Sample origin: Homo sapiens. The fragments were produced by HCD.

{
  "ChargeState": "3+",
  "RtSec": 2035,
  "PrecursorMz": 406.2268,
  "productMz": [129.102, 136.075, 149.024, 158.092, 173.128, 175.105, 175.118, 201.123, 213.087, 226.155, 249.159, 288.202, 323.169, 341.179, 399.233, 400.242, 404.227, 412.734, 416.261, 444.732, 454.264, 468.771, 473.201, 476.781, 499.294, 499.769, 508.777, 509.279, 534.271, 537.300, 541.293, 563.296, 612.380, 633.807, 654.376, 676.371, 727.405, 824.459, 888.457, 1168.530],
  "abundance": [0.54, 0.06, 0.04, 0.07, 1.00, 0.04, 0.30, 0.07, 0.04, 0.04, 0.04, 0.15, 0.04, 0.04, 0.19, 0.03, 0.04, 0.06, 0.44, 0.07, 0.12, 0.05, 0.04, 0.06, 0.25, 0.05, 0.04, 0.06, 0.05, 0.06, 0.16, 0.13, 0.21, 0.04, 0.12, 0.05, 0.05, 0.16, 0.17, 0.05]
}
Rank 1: SLKPDLM(+15.99)QLR (99%)
Elemental formula: C52H93N15O16S
Precursor error: -4.9 ppm
Matched intensity: 78%
Backbone bonds with an ion: 7 of 9
From protein: Phosphatidylinositol 3-kinase regulatory subunit beta (PIK3R2, O00459)
Residues: 562-571
Measured neutral mass: 1215.659 Da
Order taken from the database: S1-L2, P4-D5
Peak identities:
- 158.092: y1-NH3
- 173.128: a2
- 175.118: y1
- 201.123: b2
- 213.087: internal-PD
- 226.155: internal-KP
- 288.202: y2
- 341.179: internal-KPD
- 399.233: y3-NH3
- 412.734: y7-CH4SO(2+)
- 416.261: y3
- 444.732: y7(2+)
- 454.264: internal-LKPD
- 473.201: internal-PDLM(+15.99)
- 476.781: y8-CH4SO(2+)
- 499.294: y4-CH4SO
- 499.769: y8-H2O(2+)
- 508.777: y8(2+)
- 541.293: b5
- 563.296: y4
- 612.380: y5-CH4SO
- 654.376: b6
- 676.371: y5
- 727.405: y6-CH4SO
- 824.459: y7-CH4SO
- 888.457: y7